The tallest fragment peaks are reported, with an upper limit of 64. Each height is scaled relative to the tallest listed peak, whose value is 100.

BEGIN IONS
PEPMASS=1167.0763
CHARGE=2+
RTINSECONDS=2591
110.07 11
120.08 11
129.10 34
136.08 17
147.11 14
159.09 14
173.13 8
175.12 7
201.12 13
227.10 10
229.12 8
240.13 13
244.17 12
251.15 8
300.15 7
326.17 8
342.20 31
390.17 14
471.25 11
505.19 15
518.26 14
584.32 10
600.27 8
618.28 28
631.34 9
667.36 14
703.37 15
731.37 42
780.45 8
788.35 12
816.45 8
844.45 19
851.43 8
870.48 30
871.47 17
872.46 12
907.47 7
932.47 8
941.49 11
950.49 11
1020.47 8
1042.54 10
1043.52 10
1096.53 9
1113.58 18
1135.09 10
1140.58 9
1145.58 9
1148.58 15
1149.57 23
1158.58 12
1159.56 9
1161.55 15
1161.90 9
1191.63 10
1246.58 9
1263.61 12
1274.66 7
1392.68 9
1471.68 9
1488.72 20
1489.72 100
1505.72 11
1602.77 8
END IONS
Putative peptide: ILDIEM(ox)IPEN(deam)GFELEELSPK (prob. 70%)
Neutral mass: 2332.138 Da
Fragment assignments: 147.11 = y1, 244.17 = y2, 1148.58 = y10, 1263.61 = y11, 1392.68 = y12, 1489.72 = y13, 1602.77 = y14, 342.20 = b3, 584.32 = b5, 731.37 = b6, 844.45 = b7, 941.49 = b8, 129.10 = y1-H2O, 1246.58 = y11-NH3, 1471.68 = y13-H2O, 667.36 = b6-CH4SO, 780.45 = b7-CH4SO, 703.37 = a6, 816.45 = a7, 1158.58 = precursor-NH3++, 390.17 = internal-IEM(ox), 471.25 = internal-LDIE, 505.19 = internal-DIEM(ox), 120.08 = immonium F

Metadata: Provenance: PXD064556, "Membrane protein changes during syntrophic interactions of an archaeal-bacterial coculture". The study's record names Nitratidesulfovibrio vulgaris str. Hildenborough and Methanococcus maripaludis S2. Experimental condition: treatment: monoculture; material: whole cells; medium: CCMA medium, anaerobic, 37 °C; time: stationary phase. The peptides come from proteins digested with trypsin. Fragment spectra were generated by HCD and measured on Orbitrap Exploris 480.